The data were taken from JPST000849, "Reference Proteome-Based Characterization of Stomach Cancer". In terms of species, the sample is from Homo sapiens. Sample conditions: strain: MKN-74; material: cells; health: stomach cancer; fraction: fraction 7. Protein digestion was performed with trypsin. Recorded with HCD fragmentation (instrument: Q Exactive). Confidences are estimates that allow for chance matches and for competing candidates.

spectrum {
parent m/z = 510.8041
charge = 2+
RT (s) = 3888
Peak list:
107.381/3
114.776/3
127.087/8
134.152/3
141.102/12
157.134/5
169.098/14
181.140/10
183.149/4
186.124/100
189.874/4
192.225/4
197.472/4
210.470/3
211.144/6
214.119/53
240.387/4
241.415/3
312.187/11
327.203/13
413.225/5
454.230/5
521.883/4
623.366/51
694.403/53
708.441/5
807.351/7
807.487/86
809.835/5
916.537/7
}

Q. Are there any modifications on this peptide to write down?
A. Yes. What should be reported: a heavy SILAC label on R9.

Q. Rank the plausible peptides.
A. {"NVIAPLMTR[+6.0201]": 0.99}

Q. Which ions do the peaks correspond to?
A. 141.102 internal AP-28 | 169.098 internal AP | 181.140 y1 | 183.149 internal PL-28 | 186.124 a2 | 211.144 internal PL | 214.119 b2 | 312.187 y5^2+ | 327.203 b3 | 413.225 y3 | 623.366 y5 | 694.403 y6 | 807.487 y7

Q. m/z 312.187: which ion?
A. m/z 312.187 is labelled y5^2+, which refers to the last 5 residues (PLMTR), charge 2+.

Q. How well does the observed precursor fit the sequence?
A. A theoretical m/z of 510.8019 puts the error at +4.2 ppm.

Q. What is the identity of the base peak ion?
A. m/z 186.124 is a2: the first 2 residues (NV), charge 1+, minus CO.